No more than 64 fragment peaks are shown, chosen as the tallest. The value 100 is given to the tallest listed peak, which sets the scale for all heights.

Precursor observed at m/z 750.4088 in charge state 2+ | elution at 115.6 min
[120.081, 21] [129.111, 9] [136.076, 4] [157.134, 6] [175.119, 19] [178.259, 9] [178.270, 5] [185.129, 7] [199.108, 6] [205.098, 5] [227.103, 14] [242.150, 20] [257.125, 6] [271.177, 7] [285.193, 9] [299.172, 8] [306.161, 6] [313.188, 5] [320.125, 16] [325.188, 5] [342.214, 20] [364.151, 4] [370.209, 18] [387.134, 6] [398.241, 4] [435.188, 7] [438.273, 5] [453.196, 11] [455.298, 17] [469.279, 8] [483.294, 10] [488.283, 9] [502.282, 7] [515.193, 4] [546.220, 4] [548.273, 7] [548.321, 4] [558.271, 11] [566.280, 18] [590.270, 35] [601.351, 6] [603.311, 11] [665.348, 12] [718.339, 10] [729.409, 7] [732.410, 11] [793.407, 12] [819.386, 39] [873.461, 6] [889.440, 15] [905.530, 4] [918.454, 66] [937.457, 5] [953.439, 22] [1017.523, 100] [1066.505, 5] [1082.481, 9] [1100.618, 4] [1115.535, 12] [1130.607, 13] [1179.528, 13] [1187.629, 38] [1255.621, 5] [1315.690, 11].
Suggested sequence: LAGAGIVVTDDEALR [99%]
Calculated monoisotopic mass: 1498.7991 Da; Error: +2.6 ppm; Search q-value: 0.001; From protein: Probable threonine dehydratase protein (RHE_CH03537, Q2K4E3); Residues: 252-266; Taxon: Rhizobium etli; Residues whose order the peaks leave open: L1-A2, E12-L14
Explained peaks: a2 (157.134), y1 (175.119), b2 (185.129), b3 (242.150), int AGAG (257.125), y2-NH3 (271.177), a4 (285.193), int GAGI (299.172), b4 (313.188), y3-NH3 (342.214), b5 (370.209), a6 (455.298), b6 (483.294), y4 (488.283), y5 (603.311), y6 (718.339), y7 (819.386), y8 (918.454), y9 (1017.523), y10 (1130.607), y11 (1187.629), y13 (1315.690)
Another precursor seems to contribute: FGDPEC[Carbamidomethyl]QVLM[Oxidation]MR, 2+, precursor 749.83. Ions: b2 (205.098), y2 (306.161), b3 (320.125), y3 (453.196), b5 (546.220), y4 (566.280), y5 (665.348), y6 (793.407), y7 (953.439), y8 (1082.481), y9 (1179.528)

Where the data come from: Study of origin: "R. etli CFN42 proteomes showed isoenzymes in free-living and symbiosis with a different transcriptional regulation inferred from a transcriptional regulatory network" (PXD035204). The biological source of the sample is Rhizobium etli CFN 42. Sample conditions: strain: CFN42; material: free-living cells; setting: free-living culture; time: 6 h growth; medium: minimal medium with ammonium chloride and succinate. Digestion: trypsin. MS instrument: LTQ | fragmentation: HCD.